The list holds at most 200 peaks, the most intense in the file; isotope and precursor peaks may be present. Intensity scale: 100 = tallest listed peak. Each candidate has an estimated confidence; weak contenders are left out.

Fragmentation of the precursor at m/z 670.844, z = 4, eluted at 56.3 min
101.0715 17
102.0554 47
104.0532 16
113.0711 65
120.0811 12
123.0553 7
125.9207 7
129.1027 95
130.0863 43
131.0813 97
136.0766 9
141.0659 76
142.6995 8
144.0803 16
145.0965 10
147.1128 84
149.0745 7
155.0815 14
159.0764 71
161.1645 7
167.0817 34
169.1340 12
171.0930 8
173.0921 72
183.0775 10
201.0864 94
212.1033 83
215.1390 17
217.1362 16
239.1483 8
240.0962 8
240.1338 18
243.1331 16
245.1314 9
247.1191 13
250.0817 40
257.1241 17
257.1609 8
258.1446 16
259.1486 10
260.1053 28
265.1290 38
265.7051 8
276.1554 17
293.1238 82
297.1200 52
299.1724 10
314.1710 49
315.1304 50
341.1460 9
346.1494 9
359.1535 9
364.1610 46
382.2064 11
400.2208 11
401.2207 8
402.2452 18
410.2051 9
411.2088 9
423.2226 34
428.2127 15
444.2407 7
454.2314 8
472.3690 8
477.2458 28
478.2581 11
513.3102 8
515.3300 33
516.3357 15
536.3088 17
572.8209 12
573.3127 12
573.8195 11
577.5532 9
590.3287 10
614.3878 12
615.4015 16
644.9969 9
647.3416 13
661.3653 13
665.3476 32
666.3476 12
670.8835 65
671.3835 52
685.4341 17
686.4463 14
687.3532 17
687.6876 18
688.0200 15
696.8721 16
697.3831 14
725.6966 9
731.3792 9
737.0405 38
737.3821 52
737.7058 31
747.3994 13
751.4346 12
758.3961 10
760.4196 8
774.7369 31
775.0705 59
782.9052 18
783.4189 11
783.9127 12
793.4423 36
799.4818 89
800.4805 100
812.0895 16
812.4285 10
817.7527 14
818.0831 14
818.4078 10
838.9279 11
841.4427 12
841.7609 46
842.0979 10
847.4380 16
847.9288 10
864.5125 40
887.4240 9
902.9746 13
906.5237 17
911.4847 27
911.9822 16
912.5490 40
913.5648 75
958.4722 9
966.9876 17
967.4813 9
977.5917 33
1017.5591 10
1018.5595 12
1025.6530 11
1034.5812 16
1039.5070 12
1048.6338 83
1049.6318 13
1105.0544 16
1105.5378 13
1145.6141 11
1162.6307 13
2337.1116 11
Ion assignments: Q immonium (101.0715), E immonium (102.0554), M immonium (104.0532), F immonium (120.0811), y1-H2O (129.1027), y1-NH3 (130.0863), a2 (131.0813), b2-H2O (141.0659), y1 (147.1128), b2 (159.0764), b3-H2O (212.1033), y2-H2O (258.1446), y2 (276.1554), int AEL (314.1710), b4-H2O (341.1460), b4 (359.1535), y3 (423.2226), b5-H2O (454.2314), y4 (536.3088), y9-H2O++ (572.8209), y9-NH3++ (573.3127), y9-NH3++ 13C (573.8195), y5-H2O (647.3416), y5 (665.3476), y5 13C (666.3476), y11++ (696.8721), y18+++ (737.0405), y12++ (747.3994), y19+++ (774.7369), y19+++ 13C (775.0705), y13++ (782.9052), y6 (793.4423), y20+++ (817.7527), y20+++ 13C (818.0831), y14-NH3++ (838.9279), y21+++ (841.4427), y14++ (847.4380), y15-NH3++ (902.9746), y7 (906.5237), y15++ (911.4847), y15++ 13C (911.9822), y16-NH3++ (966.9876), y16-NH3++ 13C (967.4813), y8-NH3 (1017.5591), y8-NH3 13C (1018.5595), y8 (1034.5812), y18++ (1105.0544), y9-NH3 (1145.6141), y9 (1162.6307)
Leading candidate: GTAELMQQKEATTEQQLKELFEK
Chance of being right: 0.99
Modifications: none; Molecular formula: C115H190N30O41S; Calculated mass: 2679.3425 Da; Explained intensity: 39%; Protein: Betaine--homocysteine S-methyltransferase 1 (BHMT, Q93088); Location: 378-400; Residues whose order the peaks leave open: G1-T2, M6-Q8, T13-E14
Probably mixed in: EANLLNAVIVQR (2+), giving b2 (201.0864), b3 (315.1304), y3 (402.2452), b4 (428.2127), y4 (515.3300), y6 (685.4341), y7 (799.4818)

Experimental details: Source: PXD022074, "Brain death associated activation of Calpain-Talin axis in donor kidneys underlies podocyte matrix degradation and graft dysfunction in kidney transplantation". The sample was taken from Homo sapiens. Biopsies homogenised in RIPA with inhibitors; pools of five per outcome separated by SDS-PAGE, lanes cut into horizontal slices, in-gel reduction, alkylation and trypsin digestion; nano-UHPLC-MS/MS on Q Exactive HF, label-free. Recorded for this sample: run type: fraction series; material: kidney cortex biopsy, pooled; fraction: gel slice 14. Digestion: trypsin. The data come from Q Exactive HF.